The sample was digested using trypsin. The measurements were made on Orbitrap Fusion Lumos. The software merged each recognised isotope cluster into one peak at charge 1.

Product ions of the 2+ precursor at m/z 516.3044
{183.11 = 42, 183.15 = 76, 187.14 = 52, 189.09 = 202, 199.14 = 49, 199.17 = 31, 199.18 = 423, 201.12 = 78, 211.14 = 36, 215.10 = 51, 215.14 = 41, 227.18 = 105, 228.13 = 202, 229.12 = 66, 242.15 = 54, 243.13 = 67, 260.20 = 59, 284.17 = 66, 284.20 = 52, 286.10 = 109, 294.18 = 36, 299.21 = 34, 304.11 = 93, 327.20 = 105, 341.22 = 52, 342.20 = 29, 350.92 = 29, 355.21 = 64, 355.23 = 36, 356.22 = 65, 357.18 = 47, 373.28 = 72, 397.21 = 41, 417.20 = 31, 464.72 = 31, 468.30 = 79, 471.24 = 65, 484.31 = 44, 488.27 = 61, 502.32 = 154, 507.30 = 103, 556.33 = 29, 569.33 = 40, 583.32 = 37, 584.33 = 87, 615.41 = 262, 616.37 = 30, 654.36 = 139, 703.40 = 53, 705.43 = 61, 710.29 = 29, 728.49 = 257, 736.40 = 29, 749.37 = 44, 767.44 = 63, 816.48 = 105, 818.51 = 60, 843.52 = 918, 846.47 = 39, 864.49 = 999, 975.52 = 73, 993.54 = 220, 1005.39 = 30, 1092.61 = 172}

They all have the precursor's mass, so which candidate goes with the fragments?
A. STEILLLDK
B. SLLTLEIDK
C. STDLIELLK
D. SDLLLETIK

Option C: STDLIELLK. Per candidate, the matched b and y ions number 2 for A, 1 for B, 9 for C and 1 for D.

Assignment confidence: 99%
Labelled peaks:
mz,ion
189.09,b2
260.20,y2
286.10,b3-H2O
304.11,b3
342.20,internal DLI
356.22,internal LIE
373.28,y3
417.20,b4
471.24,internal DLIE
484.31,y4-H2O
502.32,y4
507.30,parent-H2O++
615.41,y5
728.49,y6
843.52,y7